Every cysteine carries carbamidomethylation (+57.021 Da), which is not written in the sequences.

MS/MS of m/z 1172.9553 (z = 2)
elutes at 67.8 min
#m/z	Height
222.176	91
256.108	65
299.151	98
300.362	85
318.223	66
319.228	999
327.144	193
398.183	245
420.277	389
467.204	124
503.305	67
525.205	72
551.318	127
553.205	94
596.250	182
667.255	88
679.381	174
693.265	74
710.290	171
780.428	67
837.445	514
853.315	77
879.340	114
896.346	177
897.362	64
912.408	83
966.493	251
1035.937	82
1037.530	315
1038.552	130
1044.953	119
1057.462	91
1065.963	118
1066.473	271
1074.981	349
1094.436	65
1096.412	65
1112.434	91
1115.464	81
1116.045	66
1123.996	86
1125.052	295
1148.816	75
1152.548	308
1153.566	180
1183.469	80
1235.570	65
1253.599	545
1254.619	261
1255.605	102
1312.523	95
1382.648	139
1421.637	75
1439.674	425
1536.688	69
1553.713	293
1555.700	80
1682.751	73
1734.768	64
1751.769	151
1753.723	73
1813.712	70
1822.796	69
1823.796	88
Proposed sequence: AS[Phospho]WAS[Phospho]ENGETDAEGTQMTPAK[Label:2H(4)]
Chance of being right: 0.99
Modified residues: phosphorylation on S2, phosphorylation on S5 and a SILAC label on K21; Calculated monoisotopic mass: 2343.8906 Da; Error: +2.3 ppm; Bond coverage: 15 of 20; Protein: General transcription factor 3C polypeptide 1 (GTF3C1, Q12789); Protein positions: 1864-1884; Neutral mass: 2343.896 Da; Order not fixed by the main ion series: A1-S5, A20-K21
Identified fragments:
222.18,y(2)
319.23,y(3)
327.14,b(3)-H3PO4
398.18,b(4)-H3PO4
420.28,y(4)
551.32,y(5)
679.38,y(6)
780.43,y(7)
837.45,y(8)
966.49,y(9)
1037.53,y(10)
1152.55,y(11)
1253.60,y(12)
1382.65,y(13)
1421.64,y(14)-H2O
1439.67,y(14)
1536.69,y(15)-NH3
1553.71,y(15)
1682.75,y(16)
1751.77,y(17)-H3PO4
1822.80,y(18)-H3PO4
1823.80,y(18)-H3PO4 M+1

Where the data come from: The sample was prepared from Homo sapiens. Conditions of this sample: strain: Jurkat (CD22BBz CAR clone) co-incubated with NALM6; material: cells; time: 15 min co-incubation; extract: phosphopeptides (TiO2 and Fe-NTA enrichment); fraction: high pH fraction 6. Enzyme: trypsin. Fragmentation: HCD; instrument: Q Exactive HF-X.